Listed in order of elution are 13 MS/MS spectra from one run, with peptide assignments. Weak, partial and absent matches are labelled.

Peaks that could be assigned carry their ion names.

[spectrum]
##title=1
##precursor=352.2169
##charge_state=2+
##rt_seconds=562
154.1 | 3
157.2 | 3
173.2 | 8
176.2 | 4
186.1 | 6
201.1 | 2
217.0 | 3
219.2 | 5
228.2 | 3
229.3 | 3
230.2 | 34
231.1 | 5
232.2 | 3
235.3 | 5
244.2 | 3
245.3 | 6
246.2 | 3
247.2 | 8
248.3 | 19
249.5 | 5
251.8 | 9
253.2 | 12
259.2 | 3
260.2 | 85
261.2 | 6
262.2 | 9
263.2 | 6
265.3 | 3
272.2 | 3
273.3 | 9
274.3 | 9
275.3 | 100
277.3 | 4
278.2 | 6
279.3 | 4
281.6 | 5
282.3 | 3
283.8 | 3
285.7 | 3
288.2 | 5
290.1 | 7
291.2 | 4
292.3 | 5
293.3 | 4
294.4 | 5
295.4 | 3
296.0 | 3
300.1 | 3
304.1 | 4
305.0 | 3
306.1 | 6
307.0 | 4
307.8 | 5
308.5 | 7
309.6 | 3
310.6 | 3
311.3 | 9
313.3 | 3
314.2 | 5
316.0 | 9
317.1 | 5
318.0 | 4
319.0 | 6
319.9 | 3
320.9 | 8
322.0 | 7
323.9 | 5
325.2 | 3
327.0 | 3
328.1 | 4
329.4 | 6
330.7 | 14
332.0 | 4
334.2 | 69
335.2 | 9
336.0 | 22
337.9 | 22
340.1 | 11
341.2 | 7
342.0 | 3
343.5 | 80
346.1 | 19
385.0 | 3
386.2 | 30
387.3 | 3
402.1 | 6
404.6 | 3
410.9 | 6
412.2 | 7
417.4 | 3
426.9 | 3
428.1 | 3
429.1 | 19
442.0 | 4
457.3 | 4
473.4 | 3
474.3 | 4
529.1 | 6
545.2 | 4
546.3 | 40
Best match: unidentified

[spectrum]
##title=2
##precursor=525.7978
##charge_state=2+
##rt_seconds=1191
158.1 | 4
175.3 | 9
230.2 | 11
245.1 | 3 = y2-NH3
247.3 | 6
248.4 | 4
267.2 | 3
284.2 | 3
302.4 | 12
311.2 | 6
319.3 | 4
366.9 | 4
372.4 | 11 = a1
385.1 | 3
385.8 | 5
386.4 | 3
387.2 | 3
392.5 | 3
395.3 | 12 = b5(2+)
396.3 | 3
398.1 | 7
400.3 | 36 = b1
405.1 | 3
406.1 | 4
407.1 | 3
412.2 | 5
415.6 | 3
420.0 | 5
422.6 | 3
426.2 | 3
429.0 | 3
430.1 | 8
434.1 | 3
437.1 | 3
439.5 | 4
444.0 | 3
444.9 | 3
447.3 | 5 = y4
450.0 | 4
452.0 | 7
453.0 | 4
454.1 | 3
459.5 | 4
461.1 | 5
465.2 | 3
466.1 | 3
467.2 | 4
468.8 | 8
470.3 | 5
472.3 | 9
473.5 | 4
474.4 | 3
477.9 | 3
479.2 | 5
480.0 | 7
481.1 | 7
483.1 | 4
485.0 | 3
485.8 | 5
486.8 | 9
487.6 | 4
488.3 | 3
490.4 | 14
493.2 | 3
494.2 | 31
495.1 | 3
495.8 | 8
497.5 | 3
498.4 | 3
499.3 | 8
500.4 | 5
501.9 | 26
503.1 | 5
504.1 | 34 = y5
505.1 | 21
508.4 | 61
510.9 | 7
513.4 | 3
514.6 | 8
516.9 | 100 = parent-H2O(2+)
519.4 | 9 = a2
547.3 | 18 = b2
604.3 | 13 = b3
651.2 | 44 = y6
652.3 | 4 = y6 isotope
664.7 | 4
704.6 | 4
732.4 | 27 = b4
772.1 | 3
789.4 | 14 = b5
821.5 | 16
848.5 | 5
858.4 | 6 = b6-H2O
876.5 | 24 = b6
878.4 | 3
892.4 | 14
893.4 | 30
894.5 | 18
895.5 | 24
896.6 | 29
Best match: (+229.16)-K(+42.01)FGQGSR
Confidence: more likely than not, 80%
Not ruled out: none of these, less likely, 20%

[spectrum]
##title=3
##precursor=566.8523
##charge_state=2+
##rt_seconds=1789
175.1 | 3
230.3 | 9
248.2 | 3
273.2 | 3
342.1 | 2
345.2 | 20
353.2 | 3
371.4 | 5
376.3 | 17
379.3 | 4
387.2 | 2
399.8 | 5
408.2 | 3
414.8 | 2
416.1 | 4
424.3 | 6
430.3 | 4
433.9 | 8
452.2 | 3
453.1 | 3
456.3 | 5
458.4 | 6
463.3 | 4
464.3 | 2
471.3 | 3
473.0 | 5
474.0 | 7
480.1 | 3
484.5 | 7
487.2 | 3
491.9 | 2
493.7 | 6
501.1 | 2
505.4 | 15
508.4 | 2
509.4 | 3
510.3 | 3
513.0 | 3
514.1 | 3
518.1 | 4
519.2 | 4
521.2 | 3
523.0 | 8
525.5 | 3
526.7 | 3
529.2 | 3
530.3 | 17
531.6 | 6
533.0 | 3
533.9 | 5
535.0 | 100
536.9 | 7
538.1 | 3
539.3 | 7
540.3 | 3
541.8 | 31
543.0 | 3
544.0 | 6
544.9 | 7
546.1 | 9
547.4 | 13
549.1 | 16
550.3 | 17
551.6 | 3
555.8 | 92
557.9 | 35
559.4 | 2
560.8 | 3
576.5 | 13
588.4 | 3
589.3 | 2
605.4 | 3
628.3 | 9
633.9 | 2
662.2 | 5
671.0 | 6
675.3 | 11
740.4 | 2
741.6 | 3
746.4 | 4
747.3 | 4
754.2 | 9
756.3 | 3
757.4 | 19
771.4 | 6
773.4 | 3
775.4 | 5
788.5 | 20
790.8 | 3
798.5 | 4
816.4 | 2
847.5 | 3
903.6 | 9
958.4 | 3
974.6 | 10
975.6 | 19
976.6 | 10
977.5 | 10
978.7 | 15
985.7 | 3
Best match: no peptide assigned

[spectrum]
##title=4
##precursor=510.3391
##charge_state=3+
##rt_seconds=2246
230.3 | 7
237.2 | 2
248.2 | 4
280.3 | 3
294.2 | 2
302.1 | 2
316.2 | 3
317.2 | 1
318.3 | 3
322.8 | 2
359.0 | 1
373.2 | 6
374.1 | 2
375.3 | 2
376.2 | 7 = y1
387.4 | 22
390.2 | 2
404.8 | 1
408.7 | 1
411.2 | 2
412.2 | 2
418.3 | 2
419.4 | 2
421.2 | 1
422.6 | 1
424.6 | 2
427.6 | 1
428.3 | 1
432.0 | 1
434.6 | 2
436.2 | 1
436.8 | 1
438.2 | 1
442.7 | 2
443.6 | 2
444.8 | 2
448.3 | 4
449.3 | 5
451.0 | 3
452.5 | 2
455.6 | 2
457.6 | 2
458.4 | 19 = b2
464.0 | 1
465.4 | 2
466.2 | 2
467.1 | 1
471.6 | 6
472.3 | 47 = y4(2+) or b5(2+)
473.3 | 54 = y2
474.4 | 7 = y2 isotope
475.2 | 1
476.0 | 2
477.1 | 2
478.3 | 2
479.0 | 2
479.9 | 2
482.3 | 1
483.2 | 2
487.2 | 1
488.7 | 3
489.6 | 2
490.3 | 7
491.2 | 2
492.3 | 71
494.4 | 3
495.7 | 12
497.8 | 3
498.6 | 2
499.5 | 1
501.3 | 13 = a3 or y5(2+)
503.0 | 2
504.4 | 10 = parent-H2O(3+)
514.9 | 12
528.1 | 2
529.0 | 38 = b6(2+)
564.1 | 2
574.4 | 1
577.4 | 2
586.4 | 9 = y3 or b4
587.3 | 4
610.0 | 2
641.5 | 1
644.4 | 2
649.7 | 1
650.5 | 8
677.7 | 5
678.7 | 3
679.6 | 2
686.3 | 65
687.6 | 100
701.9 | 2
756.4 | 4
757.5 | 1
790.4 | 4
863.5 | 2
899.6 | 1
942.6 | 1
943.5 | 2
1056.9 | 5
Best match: (+229.16)-EVAGK(+229.16)IPK(+229.16)
Confidence: about even, 55%
Not ruled out: none of these, about even, 45%

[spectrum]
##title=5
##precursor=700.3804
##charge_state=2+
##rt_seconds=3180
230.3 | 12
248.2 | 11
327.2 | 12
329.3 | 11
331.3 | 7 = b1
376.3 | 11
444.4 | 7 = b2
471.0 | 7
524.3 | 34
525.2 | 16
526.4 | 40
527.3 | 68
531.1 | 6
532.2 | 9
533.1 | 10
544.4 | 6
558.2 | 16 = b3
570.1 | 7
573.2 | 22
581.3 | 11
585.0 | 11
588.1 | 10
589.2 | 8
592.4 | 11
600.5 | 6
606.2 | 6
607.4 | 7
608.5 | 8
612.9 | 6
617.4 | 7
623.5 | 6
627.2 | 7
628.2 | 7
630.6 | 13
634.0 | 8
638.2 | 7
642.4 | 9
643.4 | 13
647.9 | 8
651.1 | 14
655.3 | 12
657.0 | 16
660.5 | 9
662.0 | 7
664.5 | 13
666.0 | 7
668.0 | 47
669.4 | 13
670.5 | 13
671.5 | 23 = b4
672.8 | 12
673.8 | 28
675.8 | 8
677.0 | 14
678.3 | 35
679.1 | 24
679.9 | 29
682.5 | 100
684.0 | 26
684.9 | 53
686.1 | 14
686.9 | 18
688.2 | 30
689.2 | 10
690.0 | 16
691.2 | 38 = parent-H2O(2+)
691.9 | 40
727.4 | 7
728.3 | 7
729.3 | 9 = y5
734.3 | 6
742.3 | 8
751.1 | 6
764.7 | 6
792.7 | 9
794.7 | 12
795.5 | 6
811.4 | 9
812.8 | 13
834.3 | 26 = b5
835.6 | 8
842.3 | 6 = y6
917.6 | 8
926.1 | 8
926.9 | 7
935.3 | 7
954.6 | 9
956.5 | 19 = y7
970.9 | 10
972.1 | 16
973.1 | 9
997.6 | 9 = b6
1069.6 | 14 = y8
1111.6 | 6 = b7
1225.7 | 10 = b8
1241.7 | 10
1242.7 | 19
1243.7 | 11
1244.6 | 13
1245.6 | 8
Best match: (+229.16)-TINLYYNNR
Confidence: highly likely, 90%
Modified residues: a TMT 6/10/11-plex tag on the N-terminus
Share of listed intensity explained: 13%
Protein match: E3 ubiquitin-protein ligase UBR4 (UBR4, Q5T4S7)
Order not shown by the fragments: none

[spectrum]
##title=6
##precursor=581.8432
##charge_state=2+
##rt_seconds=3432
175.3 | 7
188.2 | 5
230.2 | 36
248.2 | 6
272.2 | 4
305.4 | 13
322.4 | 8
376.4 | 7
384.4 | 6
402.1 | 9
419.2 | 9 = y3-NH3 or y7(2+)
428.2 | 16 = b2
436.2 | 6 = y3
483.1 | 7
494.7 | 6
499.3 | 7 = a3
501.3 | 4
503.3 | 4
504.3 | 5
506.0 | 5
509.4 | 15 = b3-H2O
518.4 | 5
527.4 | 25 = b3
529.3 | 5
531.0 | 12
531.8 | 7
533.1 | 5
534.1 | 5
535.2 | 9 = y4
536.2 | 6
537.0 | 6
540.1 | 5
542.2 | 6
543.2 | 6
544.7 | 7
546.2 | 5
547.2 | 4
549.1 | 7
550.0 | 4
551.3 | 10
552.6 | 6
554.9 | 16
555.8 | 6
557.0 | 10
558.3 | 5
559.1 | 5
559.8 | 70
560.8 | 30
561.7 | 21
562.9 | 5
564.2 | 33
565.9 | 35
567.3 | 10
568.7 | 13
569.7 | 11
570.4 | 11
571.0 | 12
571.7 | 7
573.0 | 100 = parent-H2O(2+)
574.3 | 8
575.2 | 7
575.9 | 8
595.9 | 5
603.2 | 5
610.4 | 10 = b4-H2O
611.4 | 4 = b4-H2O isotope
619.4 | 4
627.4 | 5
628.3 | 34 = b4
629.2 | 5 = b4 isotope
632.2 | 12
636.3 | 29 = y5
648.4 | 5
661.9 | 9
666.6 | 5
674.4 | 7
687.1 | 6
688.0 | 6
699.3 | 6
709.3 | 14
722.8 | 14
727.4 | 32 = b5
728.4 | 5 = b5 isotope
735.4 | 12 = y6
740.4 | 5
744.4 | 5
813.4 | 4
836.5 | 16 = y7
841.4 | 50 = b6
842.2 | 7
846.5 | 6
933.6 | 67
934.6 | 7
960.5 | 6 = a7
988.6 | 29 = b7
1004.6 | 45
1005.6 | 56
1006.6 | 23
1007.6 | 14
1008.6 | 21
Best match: (+229.16)-PTVTVNFR
Confidence: highly likely, 90%
Modified residues: a TMT 6/10/11-plex tag on the N-terminus
Share of listed intensity explained: 31%
Order not shown by the fragments: none

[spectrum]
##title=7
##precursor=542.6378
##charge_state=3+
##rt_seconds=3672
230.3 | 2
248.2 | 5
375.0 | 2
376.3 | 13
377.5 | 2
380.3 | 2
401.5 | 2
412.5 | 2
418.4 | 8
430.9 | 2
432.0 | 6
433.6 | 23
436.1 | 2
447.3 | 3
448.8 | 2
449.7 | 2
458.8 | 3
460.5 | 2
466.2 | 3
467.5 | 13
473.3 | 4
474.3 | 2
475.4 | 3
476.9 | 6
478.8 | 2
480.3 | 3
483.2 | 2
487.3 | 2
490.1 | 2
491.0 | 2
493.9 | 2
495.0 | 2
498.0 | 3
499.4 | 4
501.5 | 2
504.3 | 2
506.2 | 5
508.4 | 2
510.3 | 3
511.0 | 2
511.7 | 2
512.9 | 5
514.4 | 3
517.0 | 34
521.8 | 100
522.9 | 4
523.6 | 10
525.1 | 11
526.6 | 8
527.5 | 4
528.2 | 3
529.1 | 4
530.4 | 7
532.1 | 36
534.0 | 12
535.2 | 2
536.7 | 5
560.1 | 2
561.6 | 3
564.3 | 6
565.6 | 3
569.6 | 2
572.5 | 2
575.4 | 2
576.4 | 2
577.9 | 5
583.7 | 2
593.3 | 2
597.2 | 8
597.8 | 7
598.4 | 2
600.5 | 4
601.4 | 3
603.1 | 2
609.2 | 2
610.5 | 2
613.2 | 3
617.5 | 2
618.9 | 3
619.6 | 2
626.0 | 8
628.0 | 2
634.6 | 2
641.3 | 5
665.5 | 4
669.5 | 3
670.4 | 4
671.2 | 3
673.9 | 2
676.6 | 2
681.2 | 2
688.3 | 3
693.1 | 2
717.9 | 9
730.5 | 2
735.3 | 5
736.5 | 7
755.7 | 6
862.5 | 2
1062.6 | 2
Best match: no confident match

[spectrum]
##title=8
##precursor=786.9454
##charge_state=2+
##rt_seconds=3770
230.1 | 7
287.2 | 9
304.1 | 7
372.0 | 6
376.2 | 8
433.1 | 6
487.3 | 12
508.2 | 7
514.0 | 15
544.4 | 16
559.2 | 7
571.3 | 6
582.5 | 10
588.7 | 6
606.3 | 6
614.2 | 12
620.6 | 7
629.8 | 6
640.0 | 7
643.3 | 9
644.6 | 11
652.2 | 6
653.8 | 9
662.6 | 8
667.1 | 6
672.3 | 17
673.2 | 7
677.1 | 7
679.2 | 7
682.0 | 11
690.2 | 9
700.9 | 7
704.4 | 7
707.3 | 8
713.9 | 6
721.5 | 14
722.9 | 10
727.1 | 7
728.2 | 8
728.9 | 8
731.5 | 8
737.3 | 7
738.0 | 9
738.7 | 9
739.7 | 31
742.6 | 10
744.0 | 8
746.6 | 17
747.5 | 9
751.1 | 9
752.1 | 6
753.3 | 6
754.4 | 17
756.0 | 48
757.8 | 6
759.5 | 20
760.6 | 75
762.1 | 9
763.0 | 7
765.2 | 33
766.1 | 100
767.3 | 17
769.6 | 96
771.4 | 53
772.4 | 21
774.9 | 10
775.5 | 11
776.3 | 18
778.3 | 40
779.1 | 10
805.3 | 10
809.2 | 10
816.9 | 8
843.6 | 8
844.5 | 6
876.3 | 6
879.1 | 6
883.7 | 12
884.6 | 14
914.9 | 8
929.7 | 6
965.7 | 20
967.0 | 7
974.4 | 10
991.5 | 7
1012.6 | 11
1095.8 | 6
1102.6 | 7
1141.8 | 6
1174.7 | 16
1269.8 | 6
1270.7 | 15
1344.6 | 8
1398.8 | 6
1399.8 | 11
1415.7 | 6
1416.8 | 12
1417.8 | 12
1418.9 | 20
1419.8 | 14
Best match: no reliable match

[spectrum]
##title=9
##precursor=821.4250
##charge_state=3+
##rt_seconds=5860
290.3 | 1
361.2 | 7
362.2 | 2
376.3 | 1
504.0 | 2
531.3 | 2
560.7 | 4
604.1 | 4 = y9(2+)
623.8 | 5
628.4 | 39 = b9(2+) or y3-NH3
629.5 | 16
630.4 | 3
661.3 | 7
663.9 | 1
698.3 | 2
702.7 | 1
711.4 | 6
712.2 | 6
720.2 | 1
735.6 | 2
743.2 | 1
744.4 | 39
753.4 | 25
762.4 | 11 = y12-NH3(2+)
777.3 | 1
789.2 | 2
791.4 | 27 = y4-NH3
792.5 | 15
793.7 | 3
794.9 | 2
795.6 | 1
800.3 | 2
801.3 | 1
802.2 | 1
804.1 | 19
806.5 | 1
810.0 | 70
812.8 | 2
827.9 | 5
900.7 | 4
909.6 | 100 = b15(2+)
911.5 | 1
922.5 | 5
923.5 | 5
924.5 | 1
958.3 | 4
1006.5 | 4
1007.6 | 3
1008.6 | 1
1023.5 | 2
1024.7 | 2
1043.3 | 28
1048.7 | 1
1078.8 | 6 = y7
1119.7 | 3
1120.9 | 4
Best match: (+229.16)-M(+15.99)TDAQMADFGAAAQYLRK(+229.16)
Confidence: about even, 45%
Not ruled out: (+229.16)-MTDAQM(+15.99)ADFGAAAQYLRK(+229.16), less likely, 5%; none of these, about even, 50%
The peaks do not settle the modification site.

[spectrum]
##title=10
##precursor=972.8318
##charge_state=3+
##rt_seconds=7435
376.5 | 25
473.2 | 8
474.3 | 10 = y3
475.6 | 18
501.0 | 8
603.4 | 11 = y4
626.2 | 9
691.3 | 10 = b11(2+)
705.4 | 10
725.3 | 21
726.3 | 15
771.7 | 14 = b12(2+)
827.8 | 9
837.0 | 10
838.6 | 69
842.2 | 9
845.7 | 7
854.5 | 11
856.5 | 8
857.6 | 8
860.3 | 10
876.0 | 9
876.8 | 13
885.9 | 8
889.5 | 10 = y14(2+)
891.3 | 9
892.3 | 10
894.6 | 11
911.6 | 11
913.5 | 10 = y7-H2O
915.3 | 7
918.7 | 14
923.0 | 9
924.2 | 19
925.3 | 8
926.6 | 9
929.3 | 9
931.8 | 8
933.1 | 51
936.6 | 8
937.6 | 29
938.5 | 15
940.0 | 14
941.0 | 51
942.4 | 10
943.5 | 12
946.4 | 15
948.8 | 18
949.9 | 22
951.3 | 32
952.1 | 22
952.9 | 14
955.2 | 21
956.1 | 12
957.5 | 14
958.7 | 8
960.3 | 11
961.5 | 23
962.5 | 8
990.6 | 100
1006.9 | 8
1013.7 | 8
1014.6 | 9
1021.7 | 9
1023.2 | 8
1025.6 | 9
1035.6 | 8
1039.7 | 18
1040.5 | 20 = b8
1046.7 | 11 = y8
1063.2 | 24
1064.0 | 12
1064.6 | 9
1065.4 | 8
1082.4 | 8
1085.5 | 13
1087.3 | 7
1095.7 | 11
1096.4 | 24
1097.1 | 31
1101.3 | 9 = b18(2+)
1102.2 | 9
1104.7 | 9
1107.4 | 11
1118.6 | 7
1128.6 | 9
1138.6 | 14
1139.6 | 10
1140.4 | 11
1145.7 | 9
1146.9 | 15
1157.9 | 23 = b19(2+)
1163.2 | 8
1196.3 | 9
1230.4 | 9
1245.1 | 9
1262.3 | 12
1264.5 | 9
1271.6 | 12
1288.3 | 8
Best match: (+229.16)-AVELLGDIVQNC(+57.02)SLEDSQIEK(+42.01)ER
Confidence: less likely, 35%
Not ruled out: none of these, more likely than not, 65%

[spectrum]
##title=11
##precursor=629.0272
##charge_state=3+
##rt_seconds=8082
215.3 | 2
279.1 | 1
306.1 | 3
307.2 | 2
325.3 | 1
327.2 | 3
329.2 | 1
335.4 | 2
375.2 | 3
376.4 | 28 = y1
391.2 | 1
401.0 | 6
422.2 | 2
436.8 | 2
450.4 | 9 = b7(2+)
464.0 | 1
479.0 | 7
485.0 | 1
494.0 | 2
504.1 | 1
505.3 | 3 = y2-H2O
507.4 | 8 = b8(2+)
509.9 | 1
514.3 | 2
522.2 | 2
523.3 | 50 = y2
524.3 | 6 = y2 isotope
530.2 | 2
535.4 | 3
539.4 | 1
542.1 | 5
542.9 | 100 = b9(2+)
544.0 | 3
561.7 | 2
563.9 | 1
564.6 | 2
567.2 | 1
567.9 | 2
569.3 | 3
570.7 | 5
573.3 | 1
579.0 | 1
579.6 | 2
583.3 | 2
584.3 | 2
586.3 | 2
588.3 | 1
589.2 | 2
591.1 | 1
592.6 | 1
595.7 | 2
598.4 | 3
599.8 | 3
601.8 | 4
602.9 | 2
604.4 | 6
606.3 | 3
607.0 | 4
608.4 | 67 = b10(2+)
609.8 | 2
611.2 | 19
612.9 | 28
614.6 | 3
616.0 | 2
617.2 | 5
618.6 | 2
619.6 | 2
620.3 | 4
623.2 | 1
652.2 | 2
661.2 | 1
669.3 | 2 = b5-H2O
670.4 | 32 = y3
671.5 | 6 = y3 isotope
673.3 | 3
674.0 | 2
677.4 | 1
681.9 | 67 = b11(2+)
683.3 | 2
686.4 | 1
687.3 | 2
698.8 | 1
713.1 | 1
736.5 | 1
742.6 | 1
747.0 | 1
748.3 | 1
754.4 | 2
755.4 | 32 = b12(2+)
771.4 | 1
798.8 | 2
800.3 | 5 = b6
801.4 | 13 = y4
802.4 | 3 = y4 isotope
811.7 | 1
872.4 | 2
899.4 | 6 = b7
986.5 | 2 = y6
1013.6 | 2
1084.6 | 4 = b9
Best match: (+229.16)-TDGALLVNAMFFK(+229.16)
Confidence: highly likely, 90%
Modified residues: a TMT 6/10/11-plex tag on the N-terminus and a TMT 6/10/11-plex tag on K13
Share of listed intensity explained: 66%
Order not shown by the fragments: T1-L6

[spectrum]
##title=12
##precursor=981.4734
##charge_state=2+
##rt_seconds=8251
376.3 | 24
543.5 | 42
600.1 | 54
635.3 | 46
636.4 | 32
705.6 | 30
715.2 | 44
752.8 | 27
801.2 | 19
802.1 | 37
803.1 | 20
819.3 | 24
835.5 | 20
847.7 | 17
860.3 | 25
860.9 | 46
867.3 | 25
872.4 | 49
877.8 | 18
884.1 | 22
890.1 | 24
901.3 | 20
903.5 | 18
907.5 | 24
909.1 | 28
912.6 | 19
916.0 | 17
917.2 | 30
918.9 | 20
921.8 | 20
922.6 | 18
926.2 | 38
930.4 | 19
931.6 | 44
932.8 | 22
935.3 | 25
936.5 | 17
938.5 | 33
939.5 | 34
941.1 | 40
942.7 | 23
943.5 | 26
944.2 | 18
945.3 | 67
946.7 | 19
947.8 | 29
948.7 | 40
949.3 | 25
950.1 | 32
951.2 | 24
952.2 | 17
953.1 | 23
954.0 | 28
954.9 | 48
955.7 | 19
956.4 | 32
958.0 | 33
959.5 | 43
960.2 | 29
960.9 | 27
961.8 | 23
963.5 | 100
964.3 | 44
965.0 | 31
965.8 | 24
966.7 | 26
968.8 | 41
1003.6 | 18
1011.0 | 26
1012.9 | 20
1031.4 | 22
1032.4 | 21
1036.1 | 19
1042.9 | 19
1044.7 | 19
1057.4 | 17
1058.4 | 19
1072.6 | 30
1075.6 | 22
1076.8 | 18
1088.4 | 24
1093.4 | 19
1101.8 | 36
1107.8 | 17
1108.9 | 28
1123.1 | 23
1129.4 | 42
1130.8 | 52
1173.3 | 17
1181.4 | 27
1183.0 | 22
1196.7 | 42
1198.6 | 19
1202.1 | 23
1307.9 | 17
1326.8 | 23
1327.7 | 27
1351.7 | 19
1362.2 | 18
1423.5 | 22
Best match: no confident match

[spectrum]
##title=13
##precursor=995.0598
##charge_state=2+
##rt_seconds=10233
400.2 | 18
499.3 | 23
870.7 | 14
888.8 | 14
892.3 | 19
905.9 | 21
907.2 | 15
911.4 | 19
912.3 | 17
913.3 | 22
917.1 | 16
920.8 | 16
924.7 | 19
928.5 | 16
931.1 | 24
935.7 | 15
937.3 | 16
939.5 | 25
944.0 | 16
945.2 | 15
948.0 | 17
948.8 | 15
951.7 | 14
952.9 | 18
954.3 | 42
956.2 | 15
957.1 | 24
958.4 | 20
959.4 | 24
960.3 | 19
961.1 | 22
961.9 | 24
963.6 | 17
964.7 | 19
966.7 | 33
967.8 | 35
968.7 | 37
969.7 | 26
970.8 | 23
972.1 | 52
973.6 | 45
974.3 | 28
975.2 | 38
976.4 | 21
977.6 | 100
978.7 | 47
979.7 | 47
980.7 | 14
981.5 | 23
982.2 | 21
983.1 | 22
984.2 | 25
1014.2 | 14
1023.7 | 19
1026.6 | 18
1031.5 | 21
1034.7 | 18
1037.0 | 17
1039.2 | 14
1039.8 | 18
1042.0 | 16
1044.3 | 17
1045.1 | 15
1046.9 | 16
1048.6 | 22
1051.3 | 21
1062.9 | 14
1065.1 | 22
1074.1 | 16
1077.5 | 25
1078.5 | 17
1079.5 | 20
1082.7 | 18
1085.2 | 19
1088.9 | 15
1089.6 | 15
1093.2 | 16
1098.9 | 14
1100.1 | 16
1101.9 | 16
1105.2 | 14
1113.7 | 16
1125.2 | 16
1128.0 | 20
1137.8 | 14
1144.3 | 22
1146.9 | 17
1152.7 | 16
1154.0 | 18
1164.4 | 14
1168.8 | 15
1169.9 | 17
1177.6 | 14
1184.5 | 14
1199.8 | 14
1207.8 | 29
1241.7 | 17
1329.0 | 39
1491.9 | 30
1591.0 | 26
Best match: no reliable match

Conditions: Organism: Homo sapiens. Cleaved with trypsin. Mass spectrometer Orbitrap Fusion, fragmentation CID. Fragment tolerance: 0.5 m/z.